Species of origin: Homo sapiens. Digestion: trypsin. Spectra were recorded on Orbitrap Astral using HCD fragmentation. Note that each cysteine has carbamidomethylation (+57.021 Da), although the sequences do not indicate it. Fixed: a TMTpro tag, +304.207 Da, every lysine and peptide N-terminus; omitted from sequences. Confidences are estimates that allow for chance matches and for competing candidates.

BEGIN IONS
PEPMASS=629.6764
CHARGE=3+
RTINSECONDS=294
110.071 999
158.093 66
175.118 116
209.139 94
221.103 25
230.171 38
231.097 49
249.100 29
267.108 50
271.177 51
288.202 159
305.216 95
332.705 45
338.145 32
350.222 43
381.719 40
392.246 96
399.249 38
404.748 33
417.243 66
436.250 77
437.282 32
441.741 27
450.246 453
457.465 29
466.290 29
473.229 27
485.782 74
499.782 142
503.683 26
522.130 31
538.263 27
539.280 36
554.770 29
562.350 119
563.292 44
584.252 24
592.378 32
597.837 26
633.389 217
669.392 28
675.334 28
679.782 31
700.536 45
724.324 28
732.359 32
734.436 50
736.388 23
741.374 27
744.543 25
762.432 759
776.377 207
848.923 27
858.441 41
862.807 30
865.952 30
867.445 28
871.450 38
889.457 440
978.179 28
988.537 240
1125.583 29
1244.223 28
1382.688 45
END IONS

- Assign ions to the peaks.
  110.071 -> imm(H); 158.093 -> y1-NH3; 175.118 -> y1; 231.097 -> int TE; 249.100 -> int EH-H2O; 267.108 -> int EH; 271.177 -> y2-NH3; 288.202 -> y2; 305.216 -> cleaved tag; 338.145 -> int AEH; 392.246 -> b1; 417.243 -> y3; 450.246 -> b6(2+); 499.782 -> b7(2+); 562.350 -> b3; 563.292 -> y9(2+); 597.837 -> b9-H2O(2+); 633.389 -> b4; 675.334 -> y5; 734.436 -> a5; 762.432 -> b5; 776.377 -> y6; 871.450 -> y7-H2O; 889.457 -> y7; 988.537 -> y8; 1125.583 -> y9; 1382.688 -> y12

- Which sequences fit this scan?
  SLGAEHVITEEELR (firm)